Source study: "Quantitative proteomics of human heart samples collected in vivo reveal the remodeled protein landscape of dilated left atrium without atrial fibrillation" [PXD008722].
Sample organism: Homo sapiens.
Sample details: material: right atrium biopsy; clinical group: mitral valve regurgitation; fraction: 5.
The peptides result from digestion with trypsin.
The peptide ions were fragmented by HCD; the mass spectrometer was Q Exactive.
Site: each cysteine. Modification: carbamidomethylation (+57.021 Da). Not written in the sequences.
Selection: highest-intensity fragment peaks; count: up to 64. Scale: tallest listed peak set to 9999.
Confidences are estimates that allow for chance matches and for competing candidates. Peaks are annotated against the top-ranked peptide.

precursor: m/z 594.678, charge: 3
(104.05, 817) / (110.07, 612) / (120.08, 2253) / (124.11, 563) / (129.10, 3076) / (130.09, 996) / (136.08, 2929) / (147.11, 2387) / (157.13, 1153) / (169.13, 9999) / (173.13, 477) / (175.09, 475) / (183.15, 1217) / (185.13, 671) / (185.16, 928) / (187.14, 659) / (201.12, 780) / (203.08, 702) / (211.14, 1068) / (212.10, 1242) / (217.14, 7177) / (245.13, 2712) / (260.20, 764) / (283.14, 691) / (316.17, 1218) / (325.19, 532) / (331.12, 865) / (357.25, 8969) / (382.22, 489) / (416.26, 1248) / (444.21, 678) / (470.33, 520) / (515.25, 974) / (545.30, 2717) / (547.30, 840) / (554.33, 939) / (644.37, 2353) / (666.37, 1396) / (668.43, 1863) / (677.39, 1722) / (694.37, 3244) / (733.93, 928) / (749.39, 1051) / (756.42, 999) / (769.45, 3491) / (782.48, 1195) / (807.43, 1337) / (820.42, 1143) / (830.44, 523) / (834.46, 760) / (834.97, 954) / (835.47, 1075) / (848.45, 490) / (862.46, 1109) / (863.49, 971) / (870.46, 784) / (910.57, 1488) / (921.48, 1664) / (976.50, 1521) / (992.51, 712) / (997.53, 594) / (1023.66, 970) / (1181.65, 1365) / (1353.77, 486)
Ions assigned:
357.25  y3
217.14  a2
769.45  y14^2+
129.10  y1-18
245.13  b2
147.11  y1
668.43  y6
677.39  y12^2+
910.57  y8
316.17  b3
782.48  y7
835.47  y15^2+ isotope
130.09  y1-17
1023.66  y9
834.97  y15^2+
733.93  y13^2+
331.12  int. SNE
104.05  immonium M
260.20  y2
444.21  int. LSNE
470.33  y4
1353.77  y12
Rank 1: LMALSNEIKNPTIPLK
Estimated probability: 0.99
Mods: none
Formula: C80H140N20O23S
Calculated mass: 1781.0121 Da
Explained intensity: 44%
Bonds covered: 12 of 15
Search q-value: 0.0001
Protein match: Myomesin-2 (MYOM2, P54296)
Position in protein: 1004-1019
Measured neutral mass: 1781.012 Da
Order not shown by the fragments: S5-E7, P11-T12